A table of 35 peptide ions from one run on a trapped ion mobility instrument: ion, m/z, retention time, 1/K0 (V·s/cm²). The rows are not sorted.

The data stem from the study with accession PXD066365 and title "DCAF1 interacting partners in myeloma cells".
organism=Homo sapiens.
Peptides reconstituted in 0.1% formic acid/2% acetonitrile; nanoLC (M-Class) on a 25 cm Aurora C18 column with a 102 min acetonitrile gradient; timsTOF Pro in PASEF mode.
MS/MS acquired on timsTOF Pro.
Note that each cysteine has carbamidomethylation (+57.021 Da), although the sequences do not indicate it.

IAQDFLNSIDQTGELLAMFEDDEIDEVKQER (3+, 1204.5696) RT 117.0 min; 1/K0 = 1.106
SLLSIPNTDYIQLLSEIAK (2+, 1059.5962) RT 114.5 min; 1/K0 = 1.231
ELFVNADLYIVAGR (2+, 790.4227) RT 119.2 min; 1/K0 = 1.030
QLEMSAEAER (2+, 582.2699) RT 41.8 min; 1/K0 = 0.873
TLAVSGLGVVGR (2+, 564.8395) RT 71.5 min; 1/K0 = 0.890
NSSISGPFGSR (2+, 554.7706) RT 48.1 min; 1/K0 = 0.846
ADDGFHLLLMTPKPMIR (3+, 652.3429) RT 92.6 min; 1/K0 = 0.952
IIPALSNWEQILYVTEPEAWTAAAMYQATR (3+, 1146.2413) RT 118.8 min; 1/K0 = 1.137
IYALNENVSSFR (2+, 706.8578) RT 74.4 min; 1/K0 = 0.981
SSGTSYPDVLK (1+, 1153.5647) RT 54.1 min; 1/K0 = 1.519
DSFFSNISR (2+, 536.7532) RT 72.2 min; 1/K0 = 0.852
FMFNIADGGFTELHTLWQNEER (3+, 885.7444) RT 109.3 min; 1/K0 = 0.973
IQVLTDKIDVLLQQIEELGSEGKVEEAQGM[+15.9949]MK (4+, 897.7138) RT 111.7 min; 1/K0 = 1.066
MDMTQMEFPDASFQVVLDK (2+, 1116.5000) RT 106.5 min; 1/K0 = 1.233
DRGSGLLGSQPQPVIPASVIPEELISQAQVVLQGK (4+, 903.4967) RT 117.5 min; 1/K0 = 1.029
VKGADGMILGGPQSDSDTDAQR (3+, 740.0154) RT 54.4 min; 1/K0 = 0.907
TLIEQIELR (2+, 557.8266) RT 79.8 min; 1/K0 = 0.877
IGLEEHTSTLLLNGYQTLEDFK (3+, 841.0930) RT 103.3 min; 1/K0 = 0.990
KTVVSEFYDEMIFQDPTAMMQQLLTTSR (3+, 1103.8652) RT 115.4 min; 1/K0 = 1.059
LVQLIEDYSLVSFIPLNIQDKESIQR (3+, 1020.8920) RT 111.2 min; 1/K0 = 1.068
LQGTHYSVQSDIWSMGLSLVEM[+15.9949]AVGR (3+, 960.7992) RT 116.3 min; 1/K0 = 1.070
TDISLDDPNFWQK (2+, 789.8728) RT 90.7 min; 1/K0 = 1.020
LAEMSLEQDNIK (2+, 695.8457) RT 63.8 min; 1/K0 = 0.983
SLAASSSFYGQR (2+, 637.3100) RT 51.9 min; 1/K0 = 0.918
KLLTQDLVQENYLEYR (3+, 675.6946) RT 86.6 min; 1/K0 = 0.887
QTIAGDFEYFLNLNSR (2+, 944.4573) RT 109.0 min; 1/K0 = 1.126
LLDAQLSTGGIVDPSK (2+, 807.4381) RT 80.3 min; 1/K0 = 1.024
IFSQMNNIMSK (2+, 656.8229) RT 69.9 min; 1/K0 = 0.953
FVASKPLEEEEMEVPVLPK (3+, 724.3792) RT 88.1 min; 1/K0 = 0.918
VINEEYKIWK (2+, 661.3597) RT 59.8 min; 1/K0 = 0.961
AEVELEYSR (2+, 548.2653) RT 49.9 min; 1/K0 = 0.861
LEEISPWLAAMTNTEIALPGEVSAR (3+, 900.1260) RT 112.0 min; 1/K0 = 1.098
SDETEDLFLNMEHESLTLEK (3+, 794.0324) RT 100.3 min; 1/K0 = 0.929
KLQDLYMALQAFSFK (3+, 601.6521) RT 107.6 min; 1/K0 = 0.879
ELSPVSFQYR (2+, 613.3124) RT 71.8 min; 1/K0 = 0.897